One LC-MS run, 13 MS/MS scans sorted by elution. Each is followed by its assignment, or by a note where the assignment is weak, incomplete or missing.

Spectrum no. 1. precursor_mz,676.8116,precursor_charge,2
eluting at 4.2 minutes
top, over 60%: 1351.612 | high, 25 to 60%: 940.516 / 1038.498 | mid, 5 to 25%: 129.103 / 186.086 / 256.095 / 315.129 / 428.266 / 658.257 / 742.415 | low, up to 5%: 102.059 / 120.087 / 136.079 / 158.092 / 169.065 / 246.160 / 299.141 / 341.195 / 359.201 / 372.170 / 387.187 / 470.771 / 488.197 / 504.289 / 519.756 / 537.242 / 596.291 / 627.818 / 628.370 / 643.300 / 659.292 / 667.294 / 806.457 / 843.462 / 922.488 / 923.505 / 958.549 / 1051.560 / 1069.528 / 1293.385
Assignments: 246.160 y2, 1038.498 y9, 519.756 y9^2, 186.086 b2, 315.129 b3, 428.266 y4-H3PO4, 628.370 y6-H3PO4, 742.415 y7-H3PO4, 843.462 y8-H3PO4, 940.516 y9-H3PO4, 470.771 y9-H3PO4^2, 158.092 a2, 627.818 p-H3PO4^2
Candidate peptides:
  NAEPTNSLLS(ph)AR (confidence 60%)
  NAEPTNS(ph)LLSAR (confidence 40%)

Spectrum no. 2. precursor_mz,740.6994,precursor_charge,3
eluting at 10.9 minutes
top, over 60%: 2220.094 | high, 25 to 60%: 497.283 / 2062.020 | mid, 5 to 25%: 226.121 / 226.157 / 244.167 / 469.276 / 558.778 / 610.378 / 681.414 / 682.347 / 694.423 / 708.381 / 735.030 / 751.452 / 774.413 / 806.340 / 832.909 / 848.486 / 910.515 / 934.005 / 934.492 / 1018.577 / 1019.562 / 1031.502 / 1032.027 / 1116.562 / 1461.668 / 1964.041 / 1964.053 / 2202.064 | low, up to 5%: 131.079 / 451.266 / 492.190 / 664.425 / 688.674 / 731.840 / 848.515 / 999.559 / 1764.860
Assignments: 244.167 y2, 469.276 y4, 694.423 y6, 1116.562 y10, 558.778 y10^2, 1764.860 y15, 2062.020 y18, 1031.502 y18^2, 226.157 y2-H2O, 451.266 y4-H2O, 1018.577 y10-H3PO4, 934.005 y17-H3PO4^2, 1964.041 y18-H3PO4, 131.079 a2, 735.030 p-NH3^3, 2220.094 p
Candidate peptides:
  GTPSLTPRLT(ph)PTGS(ph)PKPQPK (confidence 45%)
  GTPSLT(ph)PRLTPTGS(ph)PKPQPK (confidence 20%)
  GTPS(ph)LTPRLTPTGS(ph)PKPQPK (confidence 10%)
  GTPSLTPRLT(ph)PT(ph)GSPKPQPK (confidence 5%)

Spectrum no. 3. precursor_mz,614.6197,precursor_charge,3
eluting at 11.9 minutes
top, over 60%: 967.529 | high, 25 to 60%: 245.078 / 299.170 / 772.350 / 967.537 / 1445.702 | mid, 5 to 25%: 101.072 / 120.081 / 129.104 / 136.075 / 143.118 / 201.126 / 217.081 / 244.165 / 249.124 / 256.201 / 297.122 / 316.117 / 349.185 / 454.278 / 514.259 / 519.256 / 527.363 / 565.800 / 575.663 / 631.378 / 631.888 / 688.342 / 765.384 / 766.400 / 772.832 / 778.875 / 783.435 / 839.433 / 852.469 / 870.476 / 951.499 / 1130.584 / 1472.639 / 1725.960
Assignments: 1472.639 y13, 772.350 y14^2, 299.170 b3, 129.104 y1-H2O, 514.259 y6-H3PO4, 783.435 y8-H3PO4, 870.476 y9-H3PO4, 967.529 y10-H3PO4, 1130.584 y11-H3PO4, 565.800 y11-H3PO4^2, 1445.702 y14-H3PO4, 143.118 a2, 201.126 internal SL, 217.081 internal DE-CO, 245.078 internal DE, 454.278 internal PSLR, 101.072 imm Q, 136.075 imm Y
Candidate peptides:
  GLQADEYPSLRPSGS(ph)GK (confidence 60%)
  GLQADEYPSLRPS(ph)GSGK (confidence 25%)

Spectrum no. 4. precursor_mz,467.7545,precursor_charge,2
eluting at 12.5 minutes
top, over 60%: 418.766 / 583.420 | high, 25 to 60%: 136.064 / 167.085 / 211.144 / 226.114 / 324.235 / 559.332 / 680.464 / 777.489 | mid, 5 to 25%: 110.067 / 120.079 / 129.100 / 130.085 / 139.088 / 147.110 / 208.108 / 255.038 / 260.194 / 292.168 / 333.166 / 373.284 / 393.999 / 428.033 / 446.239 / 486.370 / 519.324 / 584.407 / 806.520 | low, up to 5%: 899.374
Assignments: 147.110 y1, 260.194 y2, 373.284 y3, 486.370 y4, 583.420 y5, 680.464 y6, 255.038 b2, 130.085 y1-NH3, 418.766 p-H3PO4^2, 211.144 internal PI
Candidate peptides:
  SS(ph)PPIILK (confidence 85%)
  S(ph)SPPIILK (confidence 15%)
Bond coverage: 6 of 7 | Order not shown by the fragments: S1-S2

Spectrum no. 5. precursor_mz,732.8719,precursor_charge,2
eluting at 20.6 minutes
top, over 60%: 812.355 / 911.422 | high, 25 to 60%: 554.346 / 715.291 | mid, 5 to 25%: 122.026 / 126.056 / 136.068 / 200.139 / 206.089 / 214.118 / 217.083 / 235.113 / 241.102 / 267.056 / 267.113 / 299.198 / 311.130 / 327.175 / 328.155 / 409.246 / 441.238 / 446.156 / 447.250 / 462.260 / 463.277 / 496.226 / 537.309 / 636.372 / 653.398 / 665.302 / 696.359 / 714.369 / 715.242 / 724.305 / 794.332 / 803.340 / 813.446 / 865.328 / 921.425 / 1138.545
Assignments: 447.250 y5, 715.291 y7, 812.355 y8, 911.422 y9, 1138.545 y11, 214.118 b3, 441.238 b5, 653.398 b7, 200.139 y2-H2O, 714.369 y8-H3PO4, 794.332 y8-H2O, 813.446 y9-H3PO4, 537.309 b6-NH3, 636.372 b7-NH3
Candidate peptides:
  AAALNIVPTS(ph)TGAAK (confidence 70%)
  AAALNIVPT(ph)STGAAK (confidence 15%)
  AAALNIVPTST(ph)GAAK (confidence 5%)

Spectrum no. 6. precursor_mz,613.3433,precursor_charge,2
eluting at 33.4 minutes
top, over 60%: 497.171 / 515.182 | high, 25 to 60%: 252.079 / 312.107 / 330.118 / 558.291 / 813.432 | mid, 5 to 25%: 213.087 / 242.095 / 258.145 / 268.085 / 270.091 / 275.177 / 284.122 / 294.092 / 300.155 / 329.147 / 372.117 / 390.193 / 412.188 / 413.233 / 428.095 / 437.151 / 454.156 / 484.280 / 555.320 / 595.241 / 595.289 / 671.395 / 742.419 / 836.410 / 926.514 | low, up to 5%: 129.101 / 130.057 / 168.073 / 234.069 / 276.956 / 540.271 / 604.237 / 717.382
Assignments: 275.177 y2, 390.193 y3, 558.291 y5, 742.419 y7, 813.432 y8, 926.514 y9, 300.155 b3, 413.233 b4, 484.280 b5, 555.320 b6, 258.145 y2-NH3, 540.271 y5-H2O
Candidate peptides:
  DAILAALPADQK (confidence 99%)
Bond coverage: 7 of 11 | Order not shown by the fragments: D1-I3, P8-A9, Q11-K12

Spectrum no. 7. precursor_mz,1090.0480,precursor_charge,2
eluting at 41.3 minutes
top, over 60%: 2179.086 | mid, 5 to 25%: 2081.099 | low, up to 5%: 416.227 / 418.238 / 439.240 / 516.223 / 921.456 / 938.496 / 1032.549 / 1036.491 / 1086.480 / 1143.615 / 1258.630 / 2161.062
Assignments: 1143.615 y12, 1258.630 y13, 921.456 b8, 1036.491 b9, 439.240 b4-H3PO4, 938.496 b9-H3PO4, 2179.086 p
Candidate peptides:
  RVNS(ph)ASLIDINSGTGATAVPR (confidence 50%)
  RVNSAS(ph)LIDINSGTGATAVPR (confidence 10%)

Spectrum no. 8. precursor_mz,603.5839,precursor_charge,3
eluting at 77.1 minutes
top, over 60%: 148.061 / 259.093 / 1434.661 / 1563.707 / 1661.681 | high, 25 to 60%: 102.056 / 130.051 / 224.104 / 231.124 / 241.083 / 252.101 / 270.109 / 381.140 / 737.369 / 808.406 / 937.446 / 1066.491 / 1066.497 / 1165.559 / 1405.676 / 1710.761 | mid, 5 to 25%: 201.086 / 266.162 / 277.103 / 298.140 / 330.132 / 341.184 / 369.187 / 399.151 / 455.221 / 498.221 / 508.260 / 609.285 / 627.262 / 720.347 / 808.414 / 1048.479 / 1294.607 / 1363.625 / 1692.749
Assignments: 148.061 y1, 277.103 y2, 266.162 b2, 508.260 b4, 737.369 b7, 369.187 b7^2, 808.406 b8, 937.446 b9, 1066.491 b10, 1165.559 b11, 1294.607 b12, 1661.681 b15, 130.051 y1-H2O, 259.093 y2-H2O, 330.132 y3-H2O, 720.347 b7-NH3, 1048.479 b10-H2O, 1363.625 b13-H3PO4, 1434.661 b14-H3PO4, 1563.707 b15-H3PO4, 201.086 internal AE, 102.056 imm E
Candidate peptides:
  KHNQTGAAEEVES(ph)AEE (confidence 99%)
Bond coverage: 10 of 15 | Order not shown by the fragments: K1-H2, N3-Q4, T5-A7, S13-A14

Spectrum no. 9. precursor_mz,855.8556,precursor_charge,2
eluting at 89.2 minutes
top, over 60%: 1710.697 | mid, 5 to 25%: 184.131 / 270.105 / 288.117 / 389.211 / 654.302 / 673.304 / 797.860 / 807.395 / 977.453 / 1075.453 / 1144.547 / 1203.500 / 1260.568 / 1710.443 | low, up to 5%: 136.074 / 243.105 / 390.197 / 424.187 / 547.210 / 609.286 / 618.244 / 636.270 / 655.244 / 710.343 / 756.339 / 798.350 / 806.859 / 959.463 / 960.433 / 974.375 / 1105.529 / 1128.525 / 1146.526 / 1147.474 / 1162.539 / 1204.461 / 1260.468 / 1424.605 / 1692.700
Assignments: 389.211 y3, 710.343 y6, 807.395 y7, 1075.453 y9, 1203.500 y11, 288.117 b3, 977.453 y9-H3PO4, 1105.529 y11-H3PO4, 1162.539 y12-H3PO4, 270.105 b3-H2O, 547.210 b6-H2O, 618.244 b7-H2O, 806.859 p-H3PO4^2, 1710.697 p, 136.074 imm Y
Candidate peptides:
  ASEYGGATS(ph)PTGYNQK (confidence 65%)
  ASEYGGAT(ph)SPTGYNQK (confidence 20%)

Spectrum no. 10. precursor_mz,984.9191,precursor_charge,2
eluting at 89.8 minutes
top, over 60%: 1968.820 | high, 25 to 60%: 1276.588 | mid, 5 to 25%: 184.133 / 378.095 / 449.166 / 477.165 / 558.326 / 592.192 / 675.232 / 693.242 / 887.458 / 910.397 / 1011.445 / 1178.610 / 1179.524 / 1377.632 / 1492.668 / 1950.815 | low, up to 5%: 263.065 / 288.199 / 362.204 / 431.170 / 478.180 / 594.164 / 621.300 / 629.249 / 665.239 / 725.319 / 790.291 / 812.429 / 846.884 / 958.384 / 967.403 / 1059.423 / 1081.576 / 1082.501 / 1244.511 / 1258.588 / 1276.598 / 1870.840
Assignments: 362.204 y3, 558.326 y5, 725.319 y6, 910.397 y8, 1011.445 y9, 1082.501 y10, 1179.524 y11, 1276.598 y12, 1377.632 y13, 1492.668 y14, 263.065 b2, 378.095 b3, 477.165 b4, 592.192 b5, 693.242 b6, 790.291 b7, 958.384 b9, 1059.423 b10, 1244.511 b12, 812.429 y8-H3PO4, 1081.576 y11-H3PO4, 1178.610 y12-H3PO4, 1258.588 y12-H2O, 675.232 b6-H2O, 449.166 a4, 1968.820 p
Candidate peptides:
  DM(ox)DVDTPPATGQS(ph)PVSQK (confidence 99%)
Bond coverage: 12 of 17 | Order not shown by the fragments: D1-M2, G11-Q12, P14-V15, S16-K18

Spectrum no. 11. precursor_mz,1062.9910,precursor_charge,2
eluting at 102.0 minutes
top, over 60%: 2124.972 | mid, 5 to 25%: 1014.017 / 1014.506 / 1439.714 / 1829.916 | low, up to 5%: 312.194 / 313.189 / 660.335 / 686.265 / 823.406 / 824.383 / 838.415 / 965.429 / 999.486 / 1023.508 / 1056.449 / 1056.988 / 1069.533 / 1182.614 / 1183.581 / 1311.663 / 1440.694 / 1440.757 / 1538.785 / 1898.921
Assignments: 660.335 y5, 1069.533 y8, 1182.614 y9, 1311.663 y10, 1439.714 y11, 1538.785 y12, 1829.916 y15, 686.265 b7, 1056.449 b10, 1898.921 y16-H3PO4, 2124.972 p
Candidate peptides:
  GAS(ph)PGHVQELFVYEINER (confidence 99%)
Bond coverage: 7 of 17 | Order not shown by the fragments: G1-S3, P4-H6, F11-Y13, E14-R18

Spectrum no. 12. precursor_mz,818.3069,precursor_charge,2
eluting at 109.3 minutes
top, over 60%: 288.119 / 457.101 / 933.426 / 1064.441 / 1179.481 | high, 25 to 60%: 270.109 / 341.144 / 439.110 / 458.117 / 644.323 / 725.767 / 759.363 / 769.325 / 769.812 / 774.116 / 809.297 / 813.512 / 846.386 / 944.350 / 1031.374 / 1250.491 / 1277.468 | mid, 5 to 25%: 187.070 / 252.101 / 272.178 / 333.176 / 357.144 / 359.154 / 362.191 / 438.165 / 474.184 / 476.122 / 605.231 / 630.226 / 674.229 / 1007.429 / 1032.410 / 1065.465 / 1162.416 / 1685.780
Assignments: 333.176 y3, 944.350 y8, 1031.374 y9, 1162.416 y10, 1277.468 y11, 187.070 b2, 288.119 b3, 359.154 b4, 474.184 b5, 605.231 b6, 644.323 y6-H3PO4, 759.363 y7-H3PO4, 846.386 y8-H3PO4, 933.426 y9-H3PO4, 1064.441 y10-H3PO4, 1179.481 y11-H3PO4, 630.226 y11-H2O^2, 270.109 b3-H2O, 341.144 b4-H2O, 769.325 p-H3PO4^2, 809.297 p-H2O^2
Candidate peptides:
  DATADMSSDLS(ph)EGEK (confidence 99%)
Bond coverage: 7 of 14 | Order not shown by the fragments: D1-A2, S8-E12, G13-K15

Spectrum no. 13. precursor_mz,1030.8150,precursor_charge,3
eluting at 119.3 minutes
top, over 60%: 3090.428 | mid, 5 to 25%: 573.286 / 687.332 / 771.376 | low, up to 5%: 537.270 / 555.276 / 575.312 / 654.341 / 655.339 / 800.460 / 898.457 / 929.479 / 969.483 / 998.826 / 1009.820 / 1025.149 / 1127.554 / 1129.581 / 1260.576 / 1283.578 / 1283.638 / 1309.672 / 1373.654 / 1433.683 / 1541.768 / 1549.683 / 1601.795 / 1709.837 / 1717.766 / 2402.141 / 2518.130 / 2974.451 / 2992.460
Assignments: 575.312 y5, 800.460 y7, 929.479 y8, 1129.581 y10, 1373.654 y12, 687.332 y12^2, 1541.768 y14, 771.376 y14^2, 1709.837 y16, 2518.130 y24, 573.286 b5, 898.457 b8, 969.483 b9, 1127.554 b11, 1549.683 b15, 1717.766 b17, 555.276 b5-H2O, 1025.149 p-NH3^3, 3090.428 p, 654.341 internal PKAEEV
Candidate peptides:
  KEESVPEVASASS(ph)PAPAPM(ox)AEEPKAEEVK (confidence 70%)
  KEESVPEVASAS(ph)SPAPAPM(ox)AEEPKAEEVK (confidence 20%)

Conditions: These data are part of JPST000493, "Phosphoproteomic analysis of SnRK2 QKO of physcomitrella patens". The study looks for phosphoproteins that act downstream of SnRK2 protein kinases in abscisic acid (ABA) signalling in the moss Physcomitrella patens. Phosphoproteomes of a SnRK2 quadruple knockout mutant were measured by label-free LC-MS/MS, presumably alongside wild type. Sample details: organism: Physcomitrella patens. Proteins were subjected to digestion with trypsin. The instrument used was TripleTOF 5600.